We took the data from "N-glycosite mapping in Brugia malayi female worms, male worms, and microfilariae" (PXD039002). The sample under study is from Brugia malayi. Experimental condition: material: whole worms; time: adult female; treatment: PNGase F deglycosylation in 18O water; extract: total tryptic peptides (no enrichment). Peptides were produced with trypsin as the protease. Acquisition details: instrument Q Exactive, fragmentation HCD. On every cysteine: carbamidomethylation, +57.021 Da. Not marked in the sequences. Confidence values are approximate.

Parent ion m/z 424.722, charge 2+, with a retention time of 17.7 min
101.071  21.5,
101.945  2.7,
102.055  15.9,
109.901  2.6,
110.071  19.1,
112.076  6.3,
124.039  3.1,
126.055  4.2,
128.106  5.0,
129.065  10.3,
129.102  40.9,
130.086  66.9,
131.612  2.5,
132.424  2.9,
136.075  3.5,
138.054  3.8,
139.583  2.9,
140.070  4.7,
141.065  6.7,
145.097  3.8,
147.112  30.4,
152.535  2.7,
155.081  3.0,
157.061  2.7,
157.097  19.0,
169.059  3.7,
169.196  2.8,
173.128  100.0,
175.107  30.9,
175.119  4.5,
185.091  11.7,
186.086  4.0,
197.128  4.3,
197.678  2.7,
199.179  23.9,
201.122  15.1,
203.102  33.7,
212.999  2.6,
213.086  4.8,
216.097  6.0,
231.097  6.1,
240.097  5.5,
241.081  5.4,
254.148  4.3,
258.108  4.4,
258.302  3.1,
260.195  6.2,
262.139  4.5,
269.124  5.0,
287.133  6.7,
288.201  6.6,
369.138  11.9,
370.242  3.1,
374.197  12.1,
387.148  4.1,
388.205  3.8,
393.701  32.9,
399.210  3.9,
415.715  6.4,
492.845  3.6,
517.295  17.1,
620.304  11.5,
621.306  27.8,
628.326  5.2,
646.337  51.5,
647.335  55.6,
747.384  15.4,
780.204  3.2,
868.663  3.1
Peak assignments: 147.112 -> y1 +K | 260.195 -> y2 +L | 517.295 -> y4 +EQ | 646.337 -> y5 +E | 747.384 -> y6 +T | 374.197 -> y6^2 | 203.102 -> b2 +TT | 129.102 -> y1-18 | 130.086 -> y1-17 | 370.242 -> y3-18 | 628.326 -> y5-18 | 185.091 -> b2-18 | 175.107 -> a2 | 415.715 -> p-18^2 | 369.138 -> EEQ-18 internal | 387.148 -> EEQ internal | 101.071 -> Q immonium | 102.055 -> E immonium
Candidate: TTEEQLK (confidence 95%)
Modifications: none
Monoisotopic mass: 847.4287 Da
Share of listed intensity explained: 44%
Bonds covered: 5 of 6
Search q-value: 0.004
Source protein: Bm4095 (Bm1_17505, A0A1U7F3Q3)